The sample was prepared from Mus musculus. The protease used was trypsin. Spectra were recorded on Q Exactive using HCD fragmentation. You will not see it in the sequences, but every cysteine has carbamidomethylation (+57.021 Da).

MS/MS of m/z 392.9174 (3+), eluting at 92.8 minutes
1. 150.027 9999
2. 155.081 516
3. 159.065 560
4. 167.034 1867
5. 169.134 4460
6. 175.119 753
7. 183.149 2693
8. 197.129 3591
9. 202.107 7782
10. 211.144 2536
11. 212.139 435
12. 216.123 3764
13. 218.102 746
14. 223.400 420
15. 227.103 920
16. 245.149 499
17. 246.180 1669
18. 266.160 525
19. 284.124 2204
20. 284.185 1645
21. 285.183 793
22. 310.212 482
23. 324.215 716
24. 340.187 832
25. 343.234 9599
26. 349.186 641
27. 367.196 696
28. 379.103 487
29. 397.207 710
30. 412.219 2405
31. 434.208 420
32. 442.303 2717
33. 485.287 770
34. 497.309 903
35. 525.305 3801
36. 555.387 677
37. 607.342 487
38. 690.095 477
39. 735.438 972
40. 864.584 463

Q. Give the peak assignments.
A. y2 246.180, internal GPE 284.124, internal PLV 310.212, internal PEL 340.187, y3 343.234, internal GPEL 397.207, b4 412.219, y4 442.303, a5 497.309, b5 525.305, y5 555.387, b7 735.438

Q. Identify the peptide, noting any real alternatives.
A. KGPELPLVPVK, very strong

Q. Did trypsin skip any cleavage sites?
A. 1 (after K1).

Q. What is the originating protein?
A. U5 small nuclear ribonucleoprotein 40 kDa protein (Snrnp40, Q6PE01), residues 8 to 18.

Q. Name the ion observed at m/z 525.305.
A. The ion at m/z 525.305 is b5, corresponding to the first 5 residues (KGPEL), charge 1+.

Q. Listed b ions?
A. b4, b5 and b7.